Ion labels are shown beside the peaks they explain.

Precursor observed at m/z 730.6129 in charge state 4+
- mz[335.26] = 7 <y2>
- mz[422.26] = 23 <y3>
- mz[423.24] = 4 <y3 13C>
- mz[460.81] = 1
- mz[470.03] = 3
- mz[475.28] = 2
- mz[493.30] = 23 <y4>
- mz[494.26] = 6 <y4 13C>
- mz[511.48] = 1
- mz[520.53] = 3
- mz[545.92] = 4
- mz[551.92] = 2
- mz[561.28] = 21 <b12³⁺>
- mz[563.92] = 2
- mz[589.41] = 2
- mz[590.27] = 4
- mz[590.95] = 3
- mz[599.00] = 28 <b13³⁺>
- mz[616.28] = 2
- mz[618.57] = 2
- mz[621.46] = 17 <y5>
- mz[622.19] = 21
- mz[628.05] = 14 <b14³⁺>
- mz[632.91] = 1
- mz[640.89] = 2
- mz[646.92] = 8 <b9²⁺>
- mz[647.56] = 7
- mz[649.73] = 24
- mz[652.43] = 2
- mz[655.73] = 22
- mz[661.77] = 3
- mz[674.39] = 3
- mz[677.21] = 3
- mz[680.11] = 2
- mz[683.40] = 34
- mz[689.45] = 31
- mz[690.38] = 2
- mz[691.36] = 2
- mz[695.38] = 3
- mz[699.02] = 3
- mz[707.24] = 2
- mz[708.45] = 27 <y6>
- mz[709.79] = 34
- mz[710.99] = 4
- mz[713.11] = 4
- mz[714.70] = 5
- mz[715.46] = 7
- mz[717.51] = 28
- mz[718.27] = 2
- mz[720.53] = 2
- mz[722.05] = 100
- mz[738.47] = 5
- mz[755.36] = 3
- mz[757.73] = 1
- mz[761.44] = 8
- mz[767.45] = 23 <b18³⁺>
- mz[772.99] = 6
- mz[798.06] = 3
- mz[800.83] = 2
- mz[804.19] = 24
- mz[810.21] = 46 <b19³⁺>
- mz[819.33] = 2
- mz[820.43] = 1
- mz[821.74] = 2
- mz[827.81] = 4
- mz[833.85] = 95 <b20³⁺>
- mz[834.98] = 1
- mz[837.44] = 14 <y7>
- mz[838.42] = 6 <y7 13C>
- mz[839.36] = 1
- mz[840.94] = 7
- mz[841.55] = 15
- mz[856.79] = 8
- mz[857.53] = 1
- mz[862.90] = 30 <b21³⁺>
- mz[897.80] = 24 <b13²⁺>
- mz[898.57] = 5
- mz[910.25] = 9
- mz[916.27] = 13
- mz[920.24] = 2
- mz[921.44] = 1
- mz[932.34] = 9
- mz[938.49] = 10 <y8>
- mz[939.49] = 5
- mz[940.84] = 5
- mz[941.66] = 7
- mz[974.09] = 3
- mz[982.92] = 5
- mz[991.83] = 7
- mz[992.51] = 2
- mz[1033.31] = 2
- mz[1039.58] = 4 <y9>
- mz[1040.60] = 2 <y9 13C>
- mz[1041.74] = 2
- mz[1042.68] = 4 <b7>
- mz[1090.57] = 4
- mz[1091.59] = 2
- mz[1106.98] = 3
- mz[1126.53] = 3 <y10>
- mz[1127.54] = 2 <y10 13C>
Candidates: {"[TMT6plex]-EQAAYHLHIYPQLSTTESQASC[Carbamidomethyl]R": 0.99}
PTMs: a TMT 6/10/11-plex tag on the N-terminus and carbamidomethylation on C22
Formula: C123[13C]4H196N35[15N]O41S
Calculated monoisotopic mass: 2918.4184 Da
Precursor error: +1.4 ppm
Matched intensity: 44%
Order not fixed by the main ion series: E1-L7, H8-I9, Y10-Q12, C22-R23

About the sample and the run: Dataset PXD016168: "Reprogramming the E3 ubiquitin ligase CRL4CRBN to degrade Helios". The sample originates from Homo sapiens. enzyme=trypsin. Run on Orbitrap Fusion Lumos, fragmented with CID. Low-resolution MS/MS; allow 0.5 m/z on fragment masses.